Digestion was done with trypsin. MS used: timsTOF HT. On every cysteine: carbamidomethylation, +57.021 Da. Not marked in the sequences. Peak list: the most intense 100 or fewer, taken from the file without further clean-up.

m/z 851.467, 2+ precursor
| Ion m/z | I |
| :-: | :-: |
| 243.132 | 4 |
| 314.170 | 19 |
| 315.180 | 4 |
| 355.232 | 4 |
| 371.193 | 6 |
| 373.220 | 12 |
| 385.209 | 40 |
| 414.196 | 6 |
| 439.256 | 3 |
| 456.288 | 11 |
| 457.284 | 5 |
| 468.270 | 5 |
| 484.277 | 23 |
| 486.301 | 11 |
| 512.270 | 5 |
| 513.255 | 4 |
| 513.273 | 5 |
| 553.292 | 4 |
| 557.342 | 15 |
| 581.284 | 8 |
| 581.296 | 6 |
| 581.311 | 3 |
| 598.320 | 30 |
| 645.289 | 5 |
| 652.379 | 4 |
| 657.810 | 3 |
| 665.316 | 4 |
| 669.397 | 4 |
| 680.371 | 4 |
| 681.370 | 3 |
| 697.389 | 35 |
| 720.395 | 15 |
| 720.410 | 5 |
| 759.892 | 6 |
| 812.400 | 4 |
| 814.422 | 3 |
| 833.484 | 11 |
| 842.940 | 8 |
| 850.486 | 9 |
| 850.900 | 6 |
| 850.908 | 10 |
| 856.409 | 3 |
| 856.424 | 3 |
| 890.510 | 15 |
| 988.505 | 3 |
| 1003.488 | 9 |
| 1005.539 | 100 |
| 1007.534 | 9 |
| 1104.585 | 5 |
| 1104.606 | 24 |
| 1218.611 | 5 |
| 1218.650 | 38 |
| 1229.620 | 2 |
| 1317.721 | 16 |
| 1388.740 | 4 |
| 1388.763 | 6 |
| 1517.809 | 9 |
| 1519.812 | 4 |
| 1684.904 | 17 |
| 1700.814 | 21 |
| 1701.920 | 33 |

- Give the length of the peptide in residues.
  16 residues long.

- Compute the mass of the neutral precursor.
  Applying (m/z − 1.00728) × 2 yields 1700.919 Da.

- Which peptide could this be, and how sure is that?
  ALEAVNVN(+0.98)GLYALTPR
ID confidence: 99%
Competing matches: none

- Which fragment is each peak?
  1005.539 -> y9+, 385.209 -> b4+, 1218.650 -> y11+, 697.389 -> b7+, 1701.920 -> precursor+, 598.320 -> b6+, 1104.606 -> y10+, 484.277 -> b5+, 314.170 -> b3+, 1317.721 -> y12+, 890.510 -> y8+, 557.342 -> y5+, 373.220 -> y3+, 486.301 -> y4+, 833.484 -> y7+, 1517.809 -> y14+, 581.296 -> b6-NH3+, 414.196 -> int(EAVN), 1388.763 -> y13+, 720.410 -> y6+, 669.397 -> a7+, 243.132 -> int(LE), 988.505 -> y9-NH3+